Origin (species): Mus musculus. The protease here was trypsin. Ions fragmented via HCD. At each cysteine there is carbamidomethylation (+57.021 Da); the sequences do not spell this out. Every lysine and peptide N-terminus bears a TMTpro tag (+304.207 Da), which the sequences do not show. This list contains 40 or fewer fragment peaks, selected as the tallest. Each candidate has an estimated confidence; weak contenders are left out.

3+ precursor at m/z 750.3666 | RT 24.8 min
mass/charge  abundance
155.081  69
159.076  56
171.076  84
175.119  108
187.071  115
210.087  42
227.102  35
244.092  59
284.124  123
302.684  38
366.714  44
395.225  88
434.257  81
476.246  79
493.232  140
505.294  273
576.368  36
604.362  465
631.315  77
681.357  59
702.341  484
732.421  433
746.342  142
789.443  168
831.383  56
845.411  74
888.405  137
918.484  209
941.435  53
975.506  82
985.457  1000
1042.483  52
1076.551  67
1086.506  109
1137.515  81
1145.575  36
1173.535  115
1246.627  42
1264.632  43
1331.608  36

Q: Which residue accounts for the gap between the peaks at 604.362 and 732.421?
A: The two peaks differ by 128.059; this matches glutamine (Q), residue mass 128.059.

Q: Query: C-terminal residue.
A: R, arginine.

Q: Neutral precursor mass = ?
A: Taking the proton mass 1.00728 off the m/z and then multiplying by 3 gives 2248.078 Da.

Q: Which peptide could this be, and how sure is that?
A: EAVQGEGTSTPGEPEATER
Confidence: 99%

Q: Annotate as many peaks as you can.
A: 985.457 = y9, 702.341 = y6, 604.362 = b3, 732.421 = b4, 505.294 = b2, 918.484 = b6, 789.443 = b5, 493.232 = y9^2, 888.405 = y8, 284.124 = PGE internal, 1173.535 = y11, 187.071 = GE internal, 1086.506 = y10, 175.119 = y1, 975.506 = b7, 434.257 = b1, 476.246 = y4, 155.081 = PG internal, 1076.551 = b8, 244.092 = GEG internal, 159.076 = GT internal, 831.383 = y7, 1264.632 = b10, 1246.627 = b10-H2O, 576.368 = a3, 1331.608 = y13, 1145.575 = b9-H2O, 227.102 = EP internal

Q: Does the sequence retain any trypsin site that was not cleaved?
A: Zero missed sites.

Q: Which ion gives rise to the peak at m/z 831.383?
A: That peak, m/z 831.383, is y7: the last 7 residues (EPEATER), charge 1+.